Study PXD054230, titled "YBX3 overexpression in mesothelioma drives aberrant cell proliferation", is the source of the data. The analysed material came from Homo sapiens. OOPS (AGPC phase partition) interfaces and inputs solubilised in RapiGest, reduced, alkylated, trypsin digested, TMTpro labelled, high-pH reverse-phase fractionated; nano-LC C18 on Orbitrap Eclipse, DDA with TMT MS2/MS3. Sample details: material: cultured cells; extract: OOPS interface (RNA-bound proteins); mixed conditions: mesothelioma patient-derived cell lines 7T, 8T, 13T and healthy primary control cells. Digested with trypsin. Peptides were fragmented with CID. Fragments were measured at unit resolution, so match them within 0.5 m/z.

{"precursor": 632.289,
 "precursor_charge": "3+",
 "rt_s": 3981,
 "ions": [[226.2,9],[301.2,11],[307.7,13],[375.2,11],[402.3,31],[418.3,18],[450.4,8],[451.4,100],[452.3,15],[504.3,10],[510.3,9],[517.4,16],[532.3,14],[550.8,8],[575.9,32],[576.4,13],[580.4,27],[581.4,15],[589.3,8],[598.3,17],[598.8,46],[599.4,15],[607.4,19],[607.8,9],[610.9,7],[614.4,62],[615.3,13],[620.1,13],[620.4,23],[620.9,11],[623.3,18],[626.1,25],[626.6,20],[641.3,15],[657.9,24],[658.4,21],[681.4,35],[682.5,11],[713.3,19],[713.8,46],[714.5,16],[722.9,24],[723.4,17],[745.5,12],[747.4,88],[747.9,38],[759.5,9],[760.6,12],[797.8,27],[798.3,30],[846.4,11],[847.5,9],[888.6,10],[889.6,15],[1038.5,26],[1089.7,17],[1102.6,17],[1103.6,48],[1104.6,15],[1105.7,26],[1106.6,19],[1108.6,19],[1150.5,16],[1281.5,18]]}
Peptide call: NSVTPDMM[Oxidation]EEMYK[TMTpro], outside chance, 35%; alternatively NSVTPDM[Oxidation]MEEMYK[TMTpro], outside chance, 35%; alternatively NSVTPDMMEEM[Oxidation]YK[TMTpro], outside chance, 25%
Positional isomers that this scan does not fully resolve.
Organism: Homo sapiens; Observed mass: 1893.845 Da
Annotation (first sequence):
  451.4 y1+
  747.4 y9++
  614.4 y2+
  713.8 b12-H2O++
  575.9 y6++ or b10++
  402.3 b4+
  798.3 y10++
  722.9 b12++
  626.6 prec-H2O+++
  1281.5 b11+ or y7+
  1150.5 b10+ or y6+
  452.3 y1+ isotope
  641.3 y7++ or b11++
  615.3 y2+ isotope
  307.7 b6++ or y2++
  745.5 y3+ or b7+
  301.2 b3+
  226.2 y1++